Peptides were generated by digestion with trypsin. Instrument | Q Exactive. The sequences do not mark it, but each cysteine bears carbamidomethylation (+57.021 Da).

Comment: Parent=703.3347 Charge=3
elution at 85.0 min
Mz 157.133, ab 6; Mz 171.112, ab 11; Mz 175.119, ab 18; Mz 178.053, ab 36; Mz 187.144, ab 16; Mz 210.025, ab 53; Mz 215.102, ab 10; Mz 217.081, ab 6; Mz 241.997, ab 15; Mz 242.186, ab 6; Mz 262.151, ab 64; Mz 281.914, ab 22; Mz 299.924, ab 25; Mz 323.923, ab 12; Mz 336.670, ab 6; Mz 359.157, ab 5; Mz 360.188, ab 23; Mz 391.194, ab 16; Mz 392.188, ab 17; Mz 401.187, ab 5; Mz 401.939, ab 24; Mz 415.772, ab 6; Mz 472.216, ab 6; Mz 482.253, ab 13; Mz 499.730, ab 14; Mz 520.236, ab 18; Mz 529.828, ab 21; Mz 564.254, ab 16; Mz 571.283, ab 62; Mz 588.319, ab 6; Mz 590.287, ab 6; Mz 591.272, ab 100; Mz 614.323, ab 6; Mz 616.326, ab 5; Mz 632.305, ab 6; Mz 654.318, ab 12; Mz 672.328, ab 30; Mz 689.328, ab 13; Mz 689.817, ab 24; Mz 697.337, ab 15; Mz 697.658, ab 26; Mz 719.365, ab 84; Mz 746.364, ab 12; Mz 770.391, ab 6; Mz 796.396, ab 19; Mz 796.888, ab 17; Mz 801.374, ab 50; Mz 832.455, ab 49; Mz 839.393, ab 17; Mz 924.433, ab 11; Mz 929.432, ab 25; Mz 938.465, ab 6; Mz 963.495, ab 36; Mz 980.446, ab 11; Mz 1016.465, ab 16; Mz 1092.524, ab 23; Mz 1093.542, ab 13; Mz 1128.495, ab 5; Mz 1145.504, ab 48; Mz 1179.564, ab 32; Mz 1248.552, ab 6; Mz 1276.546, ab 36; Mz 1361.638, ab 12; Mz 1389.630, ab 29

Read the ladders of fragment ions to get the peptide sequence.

At charge 3+, a precursor m/z of 703.3347 gives a neutral mass of 2106.982 Da.

y series, reading in from the C-terminus, initial value water plus a proton (19.018):
y1 175.119: +156.101 = R
y2 262.151: +87.032 = S
y3 391.194: +129.043 = E
y4 520.236: +129.042 = E
y5 591.272: +71.036 = A
y6 719.365: +128.093 = K
y7 832.455: +113.090 = L/I
y8 963.495: +131.040 = M
y10 1179.564: +216.069 = a gap, perhaps D + T, or E + S
Remaining mass between the last y ion and MH+: 928.43 = a gap of unknown composition

b ladder, starting at 1.007 for a proton, read from the N-terminus:
b(n) 472.216: +471.209 = a gap of unknown composition
b(n) 571.283: +99.067 = V
b(n) 672.328: +101.045 = T
b(n) 801.374: +129.046 = E
b(n) 929.432: +128.058 = Q
b(n) 1016.465: +87.033 = S
b(n) 1145.504: +129.039 = E
b(n) 1276.546: +131.042 = M
b(n) 1389.630: +113.084 = L/I

That gives <gap 471.209>VTEQSEMLKAEESR; these steps do not settle the rest. L = Leu or Ile.

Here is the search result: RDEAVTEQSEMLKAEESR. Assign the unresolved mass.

471.209 Da is RDEA, whose residues add up to 471.208.
Total: 2106.985 Da calculated, 2106.982 Da from the precursor.

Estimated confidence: confident, 99%
Assigned peaks:
| m/z | ion |
|---|---|
| 175.12 | y1 |
| 262.15 | y2 |
| 391.19 | y3 |
| 520.24 | y4 |
| 591.27 | y5 |
| 719.37 | y6 |
| 360.19 | y6(2+) |
| 832.46 | y7 |
| 963.50 | y8 |
| 482.25 | y8(2+) |
| 1179.56 | y10 |
| 590.29 | y10(2+) |
| 654.32 | y11(2+) |
| 472.22 | b4 |
| 571.28 | b5 |
| 672.33 | b6 |
| 336.67 | b6(2+) |
| 801.37 | b7 |
| 401.19 | b7(2+) |
| 929.43 | b8 |
| 1016.47 | b9 |
| 1145.50 | b10 |
| 1276.55 | b11 |
| 1389.63 | b12 |
| 392.19 | b7-H2O(2+) |
| 499.73 | b9-H2O(2+) |
| 564.25 | b10-H2O(2+) |
| 1248.55 | a11 |
| 1361.64 | a12 |
| 697.34 | parent-H2O(3+) |
| 697.66 | parent-NH3(3+) |
| 171.11 | internal AV |
| 217.08 | internal SE |
| 242.19 | internal LK |
| 359.16 | internal TEQ |